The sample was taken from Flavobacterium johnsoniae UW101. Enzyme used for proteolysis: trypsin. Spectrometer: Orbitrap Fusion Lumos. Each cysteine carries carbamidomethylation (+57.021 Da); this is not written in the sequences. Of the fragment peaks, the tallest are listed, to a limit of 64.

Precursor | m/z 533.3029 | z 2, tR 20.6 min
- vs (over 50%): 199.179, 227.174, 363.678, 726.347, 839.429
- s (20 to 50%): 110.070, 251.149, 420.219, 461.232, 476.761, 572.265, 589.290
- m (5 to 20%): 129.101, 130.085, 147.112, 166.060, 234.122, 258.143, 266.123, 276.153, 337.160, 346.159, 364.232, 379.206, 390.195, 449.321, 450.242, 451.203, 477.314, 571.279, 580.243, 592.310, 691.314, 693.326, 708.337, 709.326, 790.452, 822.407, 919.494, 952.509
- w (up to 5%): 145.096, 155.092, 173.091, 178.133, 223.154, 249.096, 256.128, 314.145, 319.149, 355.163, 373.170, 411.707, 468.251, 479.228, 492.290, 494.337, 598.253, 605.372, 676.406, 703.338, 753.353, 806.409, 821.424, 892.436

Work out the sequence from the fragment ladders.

The neutral mass of the precursor (m/z 533.3029, 2+) is 1064.591 Da.

y ions, from the C-terminus, starting at water plus a proton (19.018):
y1 147.112: +128.094 = K
y2 276.153: +129.041 = E
y3 390.195: +114.042 = N
y4 461.232: +71.037 = A
y5 589.290: +128.058 = Q
y6 726.347: +137.057 = H
y7 839.429: +113.082 = L/I
y8 952.509: +113.080 = L/I
Remaining mass between the last y ion and MH+: 113.09 = L/I

b series (read from the N-terminus; start 1.007, a proton):
b2 227.174: +226.167 = tentatively L/I + L/I
b4 477.314: +250.140 = a gap (could be H + L/I, in either order)
b5 605.372: +128.058 = Q
b6 676.406: +71.034 = A
b7 790.452: +114.046 = N
b8 919.494: +129.042 = E
Taking water and the last b ion from MH+ leaves 128.09 = K

Matched peptide: ILIHQANEK. Calculated mass: 1064.598 Da. Caveat: nothing in these steps tells L from I.

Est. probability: 0.99
Ions assigned: y1 = 147.112, y2 = 276.153, y3 = 390.195, y4 = 461.232, y5 = 589.290, y6 = 726.347, y6²⁺ = 363.678, y7 = 839.429, y7²⁺ = 420.219, y8 = 952.509, y8²⁺ = 476.761, b2 = 227.174, b4 = 477.314, b5 = 605.372, b6 = 676.406, b7 = 790.452, b8 = 919.494, y1-H2O = 129.101, y1-NH3 = 130.085, y2-H2O = 258.143, y3-NH3 = 373.170, y5-H2O = 571.279, y5-NH3 = 572.265, y6-H2O = 708.337, y6-NH3 = 709.326, y6-NH3²⁺ = 355.163, y7-H2O = 821.424, y7-NH3 = 822.407, y7-NH3²⁺ = 411.707, y8-NH3²⁺ = 468.251, a2 = 199.179, a4 = 449.321, int. IH-CO = 223.154, int. IH = 251.149, int. HQ = 266.123, int. QAN = 314.145, int. HQA = 337.160, int. LIH = 364.232, int. IHQ = 379.206, int. IHQA = 450.242, int. HQAN = 451.203, int. LIHQ = 492.290, imm(H) = 110.070